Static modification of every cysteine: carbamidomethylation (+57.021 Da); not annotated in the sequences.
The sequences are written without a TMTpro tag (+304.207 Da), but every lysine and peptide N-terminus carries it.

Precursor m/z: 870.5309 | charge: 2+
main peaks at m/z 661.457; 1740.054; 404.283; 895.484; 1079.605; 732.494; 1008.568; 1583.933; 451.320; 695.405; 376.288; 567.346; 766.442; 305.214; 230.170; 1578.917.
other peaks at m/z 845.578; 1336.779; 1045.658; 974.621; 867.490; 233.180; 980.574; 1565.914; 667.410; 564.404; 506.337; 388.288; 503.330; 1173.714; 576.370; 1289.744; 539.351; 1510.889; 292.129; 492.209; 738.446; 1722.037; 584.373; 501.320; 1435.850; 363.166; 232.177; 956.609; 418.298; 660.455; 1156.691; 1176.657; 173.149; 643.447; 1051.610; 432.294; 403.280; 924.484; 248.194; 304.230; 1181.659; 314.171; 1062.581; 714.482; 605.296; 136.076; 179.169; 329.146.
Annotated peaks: 451.320 = y1, 564.404 = y2, 661.457 = y3, 732.494 = y4, 845.578 = y5, 974.621 = y6, 1045.658 = y7, 1173.714 = y8, 1336.779 = y9, 404.283 = b1, 567.346 = b2, 695.405 = b3, 766.442 = b4, 895.484 = b5, 1008.568 = b6, 1079.605 = b7, 1176.657 = b8, 1289.744 = b9, 643.447 = y3-H2O, 714.482 = y4-H2O, 956.609 = y6-H2O, 1156.691 = y8-NH3, 1062.581 = b7-NH3, 376.288 = a1, 539.351 = a2, 667.410 = a3, 738.446 = a4, 867.490 = a5, 980.574 = a6, 1051.610 = a7, 1740.054 = precursor, 292.129 = int YQ, 314.171 = int AEI, 329.146 = int QAE, 363.166 = int YQA, 492.209 = int YQAE, 136.076 = imm. Y, 305.214 = tag ion
Assignment: VYQAEIAPLK 0.99
Molecular formula: C69[13C]14H136N14[15N]4O21
Intensity explained: 83%
Backbone bonds with an ion: 9 of 9
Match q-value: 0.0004
Protein: Dystrophin-like (LOC103063157, A0A9F2RCJ1)
Protein's organism: Python bivittatus
Neutral mass: 1739.047 Da
Residues the ladder does not order: none

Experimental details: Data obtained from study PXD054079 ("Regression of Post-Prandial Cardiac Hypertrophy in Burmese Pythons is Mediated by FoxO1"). Sampled organism(s): Python bivittatus. Experimental condition: material: heart ventricle tissue; mixed: pooled feeding timepoints (TMT multiplex). Enzyme used for proteolysis: trypsin. Spectrometer: Q Exactive HF-X. The software merged each recognised isotope cluster into one peak at charge 1.